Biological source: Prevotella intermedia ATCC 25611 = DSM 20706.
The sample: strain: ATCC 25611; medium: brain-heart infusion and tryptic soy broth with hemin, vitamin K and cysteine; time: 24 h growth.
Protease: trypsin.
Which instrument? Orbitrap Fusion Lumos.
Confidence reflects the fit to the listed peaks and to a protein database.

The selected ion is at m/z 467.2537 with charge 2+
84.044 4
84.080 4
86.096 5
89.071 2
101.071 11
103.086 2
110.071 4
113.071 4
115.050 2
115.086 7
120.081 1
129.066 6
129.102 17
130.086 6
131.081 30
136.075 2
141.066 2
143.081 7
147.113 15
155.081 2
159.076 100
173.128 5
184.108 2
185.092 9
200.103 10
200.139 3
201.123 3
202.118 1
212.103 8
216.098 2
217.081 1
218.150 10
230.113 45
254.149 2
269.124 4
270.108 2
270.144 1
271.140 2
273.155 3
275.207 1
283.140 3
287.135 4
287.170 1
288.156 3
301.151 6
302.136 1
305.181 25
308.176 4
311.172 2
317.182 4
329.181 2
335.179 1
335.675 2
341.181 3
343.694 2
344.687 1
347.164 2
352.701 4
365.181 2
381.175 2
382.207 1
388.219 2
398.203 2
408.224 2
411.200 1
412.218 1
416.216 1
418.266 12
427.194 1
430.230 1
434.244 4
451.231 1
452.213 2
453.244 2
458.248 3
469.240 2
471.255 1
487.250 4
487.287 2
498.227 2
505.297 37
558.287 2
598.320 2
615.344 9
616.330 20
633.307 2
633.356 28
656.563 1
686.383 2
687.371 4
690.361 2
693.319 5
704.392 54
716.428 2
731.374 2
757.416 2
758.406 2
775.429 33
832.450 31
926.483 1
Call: TGAAQSLSAK [high, 99%]
Modifications: none
Monoisotopic mass: 932.4927 Da
Mass error: +0.1 ppm
Cleavages seen: 9 of 9
Neutral mass: 932.493 Da
Order taken from the database: none
Assigned peaks:
ion	m/z
y1	147.113
y2	218.150
y3	305.181
y4	418.266
y5	505.297
y6	633.356
y6²⁺	317.182
y7	704.392
y7²⁺	352.701
y8	775.429
y8²⁺	388.219
y9	832.450
b2	159.076
b3	230.113
b4	301.151
y1-H2O	129.102
y1-NH3	130.086
y2-H2O	200.139
y2-NH3	201.123
y3-H2O	287.170
y3-NH3	288.156
y5-H2O	487.287
y6-H2O	615.344
y6-NH3	616.330
y6-H2O²⁺	308.176
y7-H2O	686.383
y7-NH3	687.371
y7-H2O²⁺	343.694
y8-H2O	757.416
y8-NH3	758.406
b2-H2O	141.066
b3-H2O	212.103
b4-H2O	283.140
b5-H2O	411.200
b6-H2O	498.227
a2	131.081
a3	202.118
a4	273.155
precursor-H2O²⁺	458.248
AA-CO internal	115.086
GA internal	129.066
AA internal	143.081
AQ internal	200.103
QS internal	216.098
AQS-H2O internal	269.124
AAQ internal	271.140
AQS internal	287.135
QSL-H2O internal	311.172
QSL internal	329.181
QSLS internal	416.216
imm(Q-NH3)	84.044
imm(K-NH3)	84.080
imm(L/I)	86.096
imm(Q)	101.071